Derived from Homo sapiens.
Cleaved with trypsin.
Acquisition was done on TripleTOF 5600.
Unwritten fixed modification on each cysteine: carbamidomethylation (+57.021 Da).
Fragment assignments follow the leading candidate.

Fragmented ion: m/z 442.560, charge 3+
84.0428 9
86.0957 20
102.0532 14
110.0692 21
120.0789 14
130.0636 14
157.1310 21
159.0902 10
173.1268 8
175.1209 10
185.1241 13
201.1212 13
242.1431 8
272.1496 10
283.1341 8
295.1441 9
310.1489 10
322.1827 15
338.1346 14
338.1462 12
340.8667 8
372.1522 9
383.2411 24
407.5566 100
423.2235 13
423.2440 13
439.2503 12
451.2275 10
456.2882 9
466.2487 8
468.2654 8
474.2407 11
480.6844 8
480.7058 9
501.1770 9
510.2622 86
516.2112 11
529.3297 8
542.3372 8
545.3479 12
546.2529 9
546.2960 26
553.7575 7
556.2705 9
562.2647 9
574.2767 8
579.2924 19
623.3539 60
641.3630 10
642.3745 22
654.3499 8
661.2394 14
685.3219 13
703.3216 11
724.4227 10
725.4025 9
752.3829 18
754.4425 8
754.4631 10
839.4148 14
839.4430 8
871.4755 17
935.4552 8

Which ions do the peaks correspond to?
ion	m/z
y1 +R	175.1209
y2 +F	322.1827
y3 +T	423.2235
y4 +S	510.2622
y5 +L	623.3539
y6 +E	752.3829
y7 +S	839.4148
b2 +AI	185.1241
b6	574.2767
b7 +E	703.3216
y8-H2O	935.4552
y10-H2O^2+	562.2647
b6-H2O	556.2705
b7-H2O	685.3219
a2	157.1310
immonium E-H2O	84.0428
immonium L/I	86.0957
immonium E	102.0532
immonium F	120.0789

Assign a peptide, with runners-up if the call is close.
{"AISTNSELSTFR": "very high"}